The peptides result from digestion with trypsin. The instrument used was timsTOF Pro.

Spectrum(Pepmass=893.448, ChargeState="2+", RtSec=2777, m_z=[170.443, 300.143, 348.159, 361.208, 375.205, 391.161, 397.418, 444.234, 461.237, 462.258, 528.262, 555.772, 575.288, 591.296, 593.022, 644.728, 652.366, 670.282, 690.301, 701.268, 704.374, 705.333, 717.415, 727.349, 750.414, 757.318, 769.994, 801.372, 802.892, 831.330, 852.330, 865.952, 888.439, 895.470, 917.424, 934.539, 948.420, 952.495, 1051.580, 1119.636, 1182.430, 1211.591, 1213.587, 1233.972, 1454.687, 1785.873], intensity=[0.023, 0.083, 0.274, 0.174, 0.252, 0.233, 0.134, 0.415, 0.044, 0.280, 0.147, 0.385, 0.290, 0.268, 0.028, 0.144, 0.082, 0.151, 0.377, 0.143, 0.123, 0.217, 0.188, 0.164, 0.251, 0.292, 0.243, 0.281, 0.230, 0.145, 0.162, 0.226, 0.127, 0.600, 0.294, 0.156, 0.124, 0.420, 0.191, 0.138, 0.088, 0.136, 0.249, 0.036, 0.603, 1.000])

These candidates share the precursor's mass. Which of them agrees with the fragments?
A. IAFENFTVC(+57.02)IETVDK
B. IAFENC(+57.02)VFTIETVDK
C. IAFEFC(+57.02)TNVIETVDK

Choice B, IAFENC(+57.02)VFTIETVDK. b and y ions matched in the spectrum: 9 for A, 11 for B and 7 for C.

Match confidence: 99%
Annotated peaks:
1785.873: parent
1454.687: y12
952.495: y8
575.288: b5
801.372: y13++
462.258: y4
591.296: y5
391.161: internal FEN
1051.580: y9
361.208: y3
1211.591: y10
704.374: y6
461.237: b4